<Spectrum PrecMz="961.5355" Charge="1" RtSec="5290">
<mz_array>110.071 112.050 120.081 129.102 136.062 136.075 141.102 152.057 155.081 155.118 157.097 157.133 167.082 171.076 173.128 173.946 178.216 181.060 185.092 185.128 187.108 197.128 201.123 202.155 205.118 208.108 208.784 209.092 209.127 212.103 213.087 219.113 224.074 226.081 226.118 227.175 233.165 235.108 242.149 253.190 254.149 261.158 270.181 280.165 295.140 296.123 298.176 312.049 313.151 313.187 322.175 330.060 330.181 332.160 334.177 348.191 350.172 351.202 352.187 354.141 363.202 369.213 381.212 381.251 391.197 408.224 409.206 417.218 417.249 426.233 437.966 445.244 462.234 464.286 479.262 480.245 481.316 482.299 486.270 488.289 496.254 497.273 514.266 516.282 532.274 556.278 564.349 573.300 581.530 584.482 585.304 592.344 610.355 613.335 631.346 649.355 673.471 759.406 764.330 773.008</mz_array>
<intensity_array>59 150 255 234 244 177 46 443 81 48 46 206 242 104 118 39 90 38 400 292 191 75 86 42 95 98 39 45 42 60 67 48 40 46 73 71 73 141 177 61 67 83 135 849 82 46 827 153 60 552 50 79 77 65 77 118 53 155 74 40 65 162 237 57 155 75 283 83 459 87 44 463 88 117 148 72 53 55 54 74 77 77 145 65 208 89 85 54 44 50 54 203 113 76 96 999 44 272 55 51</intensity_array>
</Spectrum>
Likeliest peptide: ALQPSIFSV
Conf.: 0.98
Chemical formula: C45H72N10O13; Calculated mass: 960.5280 Da; Mass error: +0.2 ppm; Share of listed intensity explained: 46%; Bonds covered: 5 of 8; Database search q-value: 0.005
Fragment assignments: 205.118 (y2) | 352.187 (y3) | 649.355 (y6) | 185.128 (b2) | 313.187 (b3) | 497.273 (b5) | 610.355 (b6) | 187.108 (y2-18) | 334.177 (y3-18) | 631.346 (y6-18) | 759.406 (y7-18) | 479.262 (b5-18) | 480.245 (b5-17) | 592.344 (b6-18) | 157.133 (a2) | 280.165 (int(PSI-18)) | 295.140 (int(QPS-18)) | 298.176 (int(PSI)) | 313.151 (int(QPS)) | 330.181 (int(SIF-18)) | 348.191 (int(SIF)) | 426.233 (int(LQPS)) | 445.244 (int(PSIF)) | 532.274 (int(PSIFS)) | 120.081 (F immonium)

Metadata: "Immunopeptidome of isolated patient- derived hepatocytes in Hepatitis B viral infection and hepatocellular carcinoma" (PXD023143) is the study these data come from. The sample analysed here came from Homo sapiens. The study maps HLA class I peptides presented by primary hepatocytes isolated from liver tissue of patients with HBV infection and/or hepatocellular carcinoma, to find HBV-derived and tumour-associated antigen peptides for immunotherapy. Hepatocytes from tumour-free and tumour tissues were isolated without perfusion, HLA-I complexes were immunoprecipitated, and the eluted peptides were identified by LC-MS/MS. Sample details: extract: HLA-I bound peptides (immunoprecipitation). The spectra come from peptides that were not subjected to protease digestion. Instrument used: Orbitrap Fusion Lumos. Fragmentation used: HCD.